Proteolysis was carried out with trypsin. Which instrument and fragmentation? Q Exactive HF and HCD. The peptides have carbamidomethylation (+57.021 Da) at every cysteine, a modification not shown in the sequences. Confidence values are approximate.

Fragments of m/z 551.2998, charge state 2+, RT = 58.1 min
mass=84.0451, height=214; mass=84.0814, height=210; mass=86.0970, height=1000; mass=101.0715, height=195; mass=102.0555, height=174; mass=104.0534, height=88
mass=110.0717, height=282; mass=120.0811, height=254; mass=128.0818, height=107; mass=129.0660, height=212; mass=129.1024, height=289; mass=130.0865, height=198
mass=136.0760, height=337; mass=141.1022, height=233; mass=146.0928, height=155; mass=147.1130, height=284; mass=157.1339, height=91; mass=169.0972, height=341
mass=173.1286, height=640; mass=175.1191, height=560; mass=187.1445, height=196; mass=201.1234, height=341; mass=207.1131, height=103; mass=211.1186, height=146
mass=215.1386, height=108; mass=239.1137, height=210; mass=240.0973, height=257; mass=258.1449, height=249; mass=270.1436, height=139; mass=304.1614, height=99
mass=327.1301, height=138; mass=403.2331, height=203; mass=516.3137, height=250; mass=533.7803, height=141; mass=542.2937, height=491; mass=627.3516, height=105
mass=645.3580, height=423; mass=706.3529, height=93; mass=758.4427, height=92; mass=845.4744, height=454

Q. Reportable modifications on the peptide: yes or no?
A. No, none to report.

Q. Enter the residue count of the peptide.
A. It has 9 residues.

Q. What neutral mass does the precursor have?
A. 1100.585 Da, calculated as (m/z − 1.00728) × 2.

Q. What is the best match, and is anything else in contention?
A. QQSIEIVER (confident, 99%)

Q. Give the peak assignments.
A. 175.12 is y1 +R | 304.16 is y2 +E | 403.23 is y3 +V | 516.31 is y4 +I | 645.36 is y5 +E | 758.44 is y6 +I | 845.47 is y7 +S | 627.35 is y5-H2O | 239.11 is b2-H2O | 240.10 is b2-NH3 | 327.13 is b3-NH3 | 101.07 is a1 | 542.29 is p-H2O(2+) | 173.13 is int SI-CO | 201.12 is int SI | 84.05 is imm(E-H2O) | 86.10 is imm(L/I) | 102.06 is imm(E)

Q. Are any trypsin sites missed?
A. None.

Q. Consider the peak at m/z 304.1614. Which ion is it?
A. The ion y2 accounts for m/z 304.1614: the last 2 residues (ER), charge 1+.

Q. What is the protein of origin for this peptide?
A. MATH domain-containing protein (pqn-87, G2HK03, Caenorhabditis elegans), residues 1033 to 1041.